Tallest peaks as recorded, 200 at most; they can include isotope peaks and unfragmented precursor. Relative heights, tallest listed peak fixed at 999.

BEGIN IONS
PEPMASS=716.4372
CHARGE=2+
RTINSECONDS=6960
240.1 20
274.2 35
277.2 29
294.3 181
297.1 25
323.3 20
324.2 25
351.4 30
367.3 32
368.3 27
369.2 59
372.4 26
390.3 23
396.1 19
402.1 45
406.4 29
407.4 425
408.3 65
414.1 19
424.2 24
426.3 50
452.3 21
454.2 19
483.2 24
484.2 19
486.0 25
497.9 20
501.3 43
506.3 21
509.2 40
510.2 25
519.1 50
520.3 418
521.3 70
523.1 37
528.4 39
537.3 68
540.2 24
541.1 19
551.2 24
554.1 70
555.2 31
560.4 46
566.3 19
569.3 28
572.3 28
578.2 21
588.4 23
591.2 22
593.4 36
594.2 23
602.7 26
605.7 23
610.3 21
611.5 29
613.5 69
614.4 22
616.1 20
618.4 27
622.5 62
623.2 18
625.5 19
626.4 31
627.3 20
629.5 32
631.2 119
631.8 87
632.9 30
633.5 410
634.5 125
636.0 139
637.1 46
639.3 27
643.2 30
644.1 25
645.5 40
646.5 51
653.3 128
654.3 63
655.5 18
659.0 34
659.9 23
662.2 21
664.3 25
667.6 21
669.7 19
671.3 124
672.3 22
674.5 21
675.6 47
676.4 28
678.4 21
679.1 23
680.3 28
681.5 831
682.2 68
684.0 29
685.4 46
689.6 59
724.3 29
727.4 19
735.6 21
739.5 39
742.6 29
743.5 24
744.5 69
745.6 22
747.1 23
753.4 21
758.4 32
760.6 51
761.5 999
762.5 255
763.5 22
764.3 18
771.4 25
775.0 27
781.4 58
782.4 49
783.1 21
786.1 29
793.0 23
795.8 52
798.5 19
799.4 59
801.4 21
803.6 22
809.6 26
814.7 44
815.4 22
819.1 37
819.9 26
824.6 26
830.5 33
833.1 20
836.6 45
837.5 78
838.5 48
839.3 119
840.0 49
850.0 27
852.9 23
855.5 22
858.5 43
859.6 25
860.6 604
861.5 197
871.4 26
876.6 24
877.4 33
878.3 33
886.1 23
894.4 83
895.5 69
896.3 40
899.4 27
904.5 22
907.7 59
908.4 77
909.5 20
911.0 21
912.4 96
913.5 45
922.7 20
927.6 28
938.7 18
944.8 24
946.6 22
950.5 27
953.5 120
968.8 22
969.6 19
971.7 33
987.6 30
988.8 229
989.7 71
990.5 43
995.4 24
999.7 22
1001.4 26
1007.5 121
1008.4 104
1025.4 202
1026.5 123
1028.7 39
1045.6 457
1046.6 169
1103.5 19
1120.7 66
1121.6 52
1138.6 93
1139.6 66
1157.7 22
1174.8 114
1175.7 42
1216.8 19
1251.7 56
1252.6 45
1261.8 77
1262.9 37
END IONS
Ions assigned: 761.5 = y6 | 860.6 = y7 | 1045.6 = y9 | 407.4 = y3 | 520.3 = y4 | 633.5 = y5 | 762.5 = y6 isotope | 988.8 = y8 | 1025.4 = b10 | 861.5 = y7 isotope | 294.3 = y2 | 1046.6 = y9 isotope | 653.3 = b7-H2O | 634.5 = y5 isotope | 671.3 = b7 | 1026.5 = b10 isotope | 1007.5 = b10-H2O | 1174.8 = y10 | 912.4 = b9 | 1138.6 = b11 | 894.4 = b9-H2O | 1261.8 = y11 | 989.7 = y8 isotope | 521.3 = y4 isotope | 1139.6 = b11 isotope | 1120.7 = b11-H2O | 408.3 = y3 isotope | 369.2 = b4-H2O | 799.4 = b8 | 781.4 = b8-H2O | 1251.7 = b12 | 1252.6 = b12 isotope | 913.5 = b9 isotope | 1175.7 = y10 isotope | 1262.9 = y11 isotope | 572.3 = b6 | 672.3 = b7 isotope
Call: GLSEGQVQLLLLR[+6.0201] - 99%
Modified residues: a heavy SILAC label on R13
Molecular formula: C57[13C]6H112N18O19
Calculated mass: 1430.8552 Da
Share of listed intensity explained: 50%
Backbone bonds with an ion: 11 of 12
From protein: Brefeldin A-inhibited guanine nucleotide-exchange protein 3 (ARFGEF3, Q5TH69)
Residues whose order the peaks leave open: G1-L2

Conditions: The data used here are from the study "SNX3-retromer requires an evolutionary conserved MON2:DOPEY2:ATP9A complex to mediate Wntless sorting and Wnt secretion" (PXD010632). The sample under study is from Homo sapiens. Proteolysis was carried out with trypsin. Acquisition: CID on LTQ Orbitrap Velos. The fragment scans are low resolution (about ±0.5 m/z).